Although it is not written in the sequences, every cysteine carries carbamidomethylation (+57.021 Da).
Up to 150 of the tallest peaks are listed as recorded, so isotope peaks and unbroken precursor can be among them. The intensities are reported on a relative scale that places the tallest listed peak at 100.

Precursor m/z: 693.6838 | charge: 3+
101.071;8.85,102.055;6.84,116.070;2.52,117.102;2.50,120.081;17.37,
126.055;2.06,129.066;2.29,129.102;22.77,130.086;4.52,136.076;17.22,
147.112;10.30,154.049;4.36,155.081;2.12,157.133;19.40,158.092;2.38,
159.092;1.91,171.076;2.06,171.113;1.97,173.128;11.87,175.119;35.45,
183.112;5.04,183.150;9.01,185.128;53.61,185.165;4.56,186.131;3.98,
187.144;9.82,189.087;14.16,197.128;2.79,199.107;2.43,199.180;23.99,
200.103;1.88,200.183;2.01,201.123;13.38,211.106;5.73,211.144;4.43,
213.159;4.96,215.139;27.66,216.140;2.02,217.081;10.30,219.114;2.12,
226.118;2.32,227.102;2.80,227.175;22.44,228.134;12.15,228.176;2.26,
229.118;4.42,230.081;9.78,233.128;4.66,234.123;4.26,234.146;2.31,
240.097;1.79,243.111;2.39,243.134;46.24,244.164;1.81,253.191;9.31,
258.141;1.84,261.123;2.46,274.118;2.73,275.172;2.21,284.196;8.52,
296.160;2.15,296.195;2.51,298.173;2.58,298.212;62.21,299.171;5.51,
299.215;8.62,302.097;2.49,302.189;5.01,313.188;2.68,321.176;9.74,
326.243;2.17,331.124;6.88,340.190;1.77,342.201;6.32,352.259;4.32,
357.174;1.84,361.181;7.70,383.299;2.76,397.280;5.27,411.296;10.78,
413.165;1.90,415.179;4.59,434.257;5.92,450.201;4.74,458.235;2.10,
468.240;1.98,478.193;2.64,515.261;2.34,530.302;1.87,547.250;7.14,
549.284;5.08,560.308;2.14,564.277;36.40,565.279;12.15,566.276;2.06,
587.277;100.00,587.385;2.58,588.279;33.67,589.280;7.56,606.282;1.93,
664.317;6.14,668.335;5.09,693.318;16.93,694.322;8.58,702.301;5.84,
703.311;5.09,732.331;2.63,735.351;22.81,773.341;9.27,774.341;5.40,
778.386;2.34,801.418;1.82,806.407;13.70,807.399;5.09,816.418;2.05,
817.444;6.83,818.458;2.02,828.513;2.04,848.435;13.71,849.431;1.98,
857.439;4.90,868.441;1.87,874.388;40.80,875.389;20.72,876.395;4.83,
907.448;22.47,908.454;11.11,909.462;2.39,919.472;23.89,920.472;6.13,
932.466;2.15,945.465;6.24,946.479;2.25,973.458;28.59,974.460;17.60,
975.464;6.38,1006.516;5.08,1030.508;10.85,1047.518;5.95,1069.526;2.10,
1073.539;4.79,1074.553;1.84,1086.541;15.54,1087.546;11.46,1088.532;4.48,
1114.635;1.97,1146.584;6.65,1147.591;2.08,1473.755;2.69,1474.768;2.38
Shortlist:
- SENFKPIEQVTLEPYER (confident, 99%)
Chemical formula: C93H143N23O31
Intensity explained: 19%
Protein's organism: Phaeodactylum tricornutum
Measured neutral mass: 2078.030 Da
Residues the ladder does not order: S1-E2, P6-I7, L12-E13, P14-E16
Labelled peaks: imm(Q) 101.071 | imm(E) 102.055 | imm(F) 120.081 | imm(Y) 136.076 | y1-NH3 158.092 | y1 175.119 | a2 189.087 | b2 217.081 | b3 331.124 | y3-NH3 450.201 | b4 478.193 | y4-NH3 547.250 | y4 564.277 | y4 iso1 565.279 | b5 606.282 | y6 806.407 | b7 816.418 | y7 907.448 | y7 iso1 908.454 | y7 iso2 909.462 | b8 945.465 | y8 1006.516 | y12 1473.755 | y12 iso1 1474.768
Probable co-eluting peptide: ALLLVTADPEADR, charge 2, m/z 692.38; its peaks: b2 185.128 | b3 298.212 | y3 361.181 | b4 411.296 | y5 587.277 | y6 702.301 | y7 773.341 | y8 874.388 | y9 973.458 | y10 1086.541

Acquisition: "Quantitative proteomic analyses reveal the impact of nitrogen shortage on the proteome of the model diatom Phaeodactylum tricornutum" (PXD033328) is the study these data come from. Source species: Phaeodactylum tricornutum. Conditions of this sample: strain: Pt1 CCMP2561; material: cells; time: 7 days. Proteins were proteolysed with trypsin. Fragmentation: HCD; instrument: Q Exactive HF.